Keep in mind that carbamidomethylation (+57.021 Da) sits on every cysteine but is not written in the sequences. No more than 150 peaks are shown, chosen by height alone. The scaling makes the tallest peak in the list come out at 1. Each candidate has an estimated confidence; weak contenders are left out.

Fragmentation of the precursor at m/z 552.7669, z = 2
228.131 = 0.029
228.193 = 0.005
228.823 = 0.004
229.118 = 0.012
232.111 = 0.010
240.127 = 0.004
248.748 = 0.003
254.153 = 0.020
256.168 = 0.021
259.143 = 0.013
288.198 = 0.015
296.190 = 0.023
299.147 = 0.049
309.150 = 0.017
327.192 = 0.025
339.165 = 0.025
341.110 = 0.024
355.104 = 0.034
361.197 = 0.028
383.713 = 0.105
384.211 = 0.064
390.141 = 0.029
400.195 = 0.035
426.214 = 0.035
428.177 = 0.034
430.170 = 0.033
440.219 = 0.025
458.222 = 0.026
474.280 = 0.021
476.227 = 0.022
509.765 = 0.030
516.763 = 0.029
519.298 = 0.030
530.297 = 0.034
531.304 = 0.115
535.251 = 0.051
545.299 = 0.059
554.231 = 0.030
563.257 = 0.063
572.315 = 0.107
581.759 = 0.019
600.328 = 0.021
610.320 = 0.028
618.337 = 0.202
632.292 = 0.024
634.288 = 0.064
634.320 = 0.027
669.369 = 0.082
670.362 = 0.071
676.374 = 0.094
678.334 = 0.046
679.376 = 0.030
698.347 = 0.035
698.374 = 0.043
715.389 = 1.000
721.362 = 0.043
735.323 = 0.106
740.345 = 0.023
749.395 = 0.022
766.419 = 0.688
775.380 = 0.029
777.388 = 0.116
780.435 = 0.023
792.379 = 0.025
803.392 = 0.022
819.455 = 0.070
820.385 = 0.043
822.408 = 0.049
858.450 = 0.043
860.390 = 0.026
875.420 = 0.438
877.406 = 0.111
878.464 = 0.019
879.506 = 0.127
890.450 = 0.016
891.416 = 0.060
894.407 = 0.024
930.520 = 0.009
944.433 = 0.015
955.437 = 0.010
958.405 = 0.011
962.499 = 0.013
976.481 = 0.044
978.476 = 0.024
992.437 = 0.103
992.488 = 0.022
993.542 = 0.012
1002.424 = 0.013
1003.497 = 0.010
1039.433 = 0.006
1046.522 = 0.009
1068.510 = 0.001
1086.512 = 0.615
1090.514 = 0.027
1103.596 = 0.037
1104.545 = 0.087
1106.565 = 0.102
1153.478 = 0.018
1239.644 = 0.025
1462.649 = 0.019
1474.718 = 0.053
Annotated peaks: y2 288.198; b3 390.141; y3 474.280; y4 531.304; y5-H2O 600.328; y5 618.337; y6-NH3 698.374; y6 715.389; y7 875.420; y8 976.481
Potential peptides:
#1 QTCPSGWLR: almost certain, 99%
Formula: C47H73N15O14S; Mass error: +0.9 ppm; Explained intensity: 30%; Backbone bonds with an ion: 7 of 8; From protein: Stabilin-1 (STAB1, Q9NY15); Location: 53-61; Protein's organism: Homo sapiens; Precursor neutral mass: 1103.519 Da; Residues whose order the peaks leave open: L8-R9

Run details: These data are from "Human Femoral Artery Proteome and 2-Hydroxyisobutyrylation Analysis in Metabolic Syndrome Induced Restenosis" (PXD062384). Sample: Homo sapiens. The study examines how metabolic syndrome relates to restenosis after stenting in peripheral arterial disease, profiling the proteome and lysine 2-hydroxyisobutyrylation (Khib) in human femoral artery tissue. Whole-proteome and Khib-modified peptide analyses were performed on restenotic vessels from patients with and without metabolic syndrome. The enzyme used for digestion was trypsin. Data acquired on timsTOF Pro. Note that fragments of known charge are reported as if singly charged.